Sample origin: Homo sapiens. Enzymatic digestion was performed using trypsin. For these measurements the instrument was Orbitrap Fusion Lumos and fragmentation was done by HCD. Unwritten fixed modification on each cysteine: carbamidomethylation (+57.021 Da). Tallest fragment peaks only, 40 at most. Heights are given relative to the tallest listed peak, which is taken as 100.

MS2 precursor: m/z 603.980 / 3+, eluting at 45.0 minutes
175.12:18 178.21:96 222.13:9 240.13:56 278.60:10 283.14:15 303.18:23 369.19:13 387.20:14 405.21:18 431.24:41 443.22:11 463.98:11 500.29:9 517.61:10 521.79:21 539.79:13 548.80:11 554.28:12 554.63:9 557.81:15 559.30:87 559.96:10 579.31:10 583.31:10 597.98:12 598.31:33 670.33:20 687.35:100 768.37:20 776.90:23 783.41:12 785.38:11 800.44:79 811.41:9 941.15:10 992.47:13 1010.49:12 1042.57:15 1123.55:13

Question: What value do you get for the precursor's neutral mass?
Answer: Neutral mass: 1808.918 Da; formula: (m/z − 1.00728) × 3.

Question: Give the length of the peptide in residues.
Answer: Its length is 13 residues.

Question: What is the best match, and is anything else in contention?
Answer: EKFYEAK[GG]LQQQQR
Confidence: very strong
Runners-up: none close

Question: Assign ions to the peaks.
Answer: 175.12 y1+, 303.18 y2+, 431.24 y3+, 559.30 y4+, 687.35 y5+, 800.44 y6+, 1042.57 y7+, 521.79 y7++, 776.90 y11++, 405.21 b3+, 1010.49 b7+, 670.33 y5-NH3+, 783.41 y6-NH3+, 548.80 y8-NH3++, 240.13 b2-H2O+, 387.20 b3-H2O+, 992.47 b7-H2O+, 597.98 precursor-H2O+++, 598.31 precursor-NH3+++, 443.22 internal-EAK[GG]

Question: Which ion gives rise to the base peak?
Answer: That peak, m/z 687.35, is y5+: the last 5 residues (QQQQR), charge 1+.

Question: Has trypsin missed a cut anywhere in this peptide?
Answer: Count: 1. Location: after K2.